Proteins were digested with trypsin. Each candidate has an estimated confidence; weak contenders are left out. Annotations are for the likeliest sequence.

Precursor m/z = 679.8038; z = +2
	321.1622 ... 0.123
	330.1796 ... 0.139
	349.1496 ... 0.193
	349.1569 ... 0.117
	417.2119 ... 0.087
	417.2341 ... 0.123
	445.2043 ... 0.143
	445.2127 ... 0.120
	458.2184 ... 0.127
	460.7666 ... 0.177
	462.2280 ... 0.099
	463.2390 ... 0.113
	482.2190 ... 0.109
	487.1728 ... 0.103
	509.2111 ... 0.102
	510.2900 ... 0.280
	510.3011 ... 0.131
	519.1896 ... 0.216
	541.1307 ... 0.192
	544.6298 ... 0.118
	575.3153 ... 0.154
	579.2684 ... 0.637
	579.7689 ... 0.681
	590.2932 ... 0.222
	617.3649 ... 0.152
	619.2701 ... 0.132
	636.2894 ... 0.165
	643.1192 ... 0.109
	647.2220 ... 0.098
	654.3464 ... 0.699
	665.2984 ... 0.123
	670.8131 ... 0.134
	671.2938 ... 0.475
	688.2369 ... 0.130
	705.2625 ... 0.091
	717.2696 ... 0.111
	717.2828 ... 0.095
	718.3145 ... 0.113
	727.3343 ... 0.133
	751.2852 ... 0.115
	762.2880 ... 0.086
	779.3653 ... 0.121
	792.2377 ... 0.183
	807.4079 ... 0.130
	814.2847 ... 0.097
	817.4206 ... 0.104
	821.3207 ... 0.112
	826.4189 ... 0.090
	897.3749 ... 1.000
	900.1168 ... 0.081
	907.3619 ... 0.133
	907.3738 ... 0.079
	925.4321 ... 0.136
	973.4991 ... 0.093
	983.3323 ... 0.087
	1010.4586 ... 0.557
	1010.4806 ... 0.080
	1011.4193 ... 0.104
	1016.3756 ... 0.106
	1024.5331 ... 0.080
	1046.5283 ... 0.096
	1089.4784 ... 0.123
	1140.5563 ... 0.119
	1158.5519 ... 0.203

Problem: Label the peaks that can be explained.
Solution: 349.1496 -> b3; 445.2043 -> b4-17; 462.2280 -> b4; 510.2900 -> y4; 579.2684 -> y9(2+); 579.7689 -> y9(2+) M+1; 636.2894 -> y10(2+); 654.3464 -> y6; 671.2938 -> p-17(2+); 688.2369 -> b5-17; 705.2625 -> b5; 762.2880 -> b6; 897.3749 -> y7; 1010.4586 -> y8

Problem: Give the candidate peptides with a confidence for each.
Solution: SNFIY[Phospho]GSYLSK, probability 99%

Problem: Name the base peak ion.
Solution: Identity of m/z 897.3749: y7 - the last 7 residues (YGSYLSK), charge 1+.

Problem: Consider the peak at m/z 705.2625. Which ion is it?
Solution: m/z 705.2625 is due to b5, that is, the first 5 residues (SNFIY), charge 1+.

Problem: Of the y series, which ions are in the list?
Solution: y4, y6, y7, y8, y9 and y10.

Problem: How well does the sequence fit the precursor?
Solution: Theoretical m/z = 679.8050, thus error = -1.8 ppm.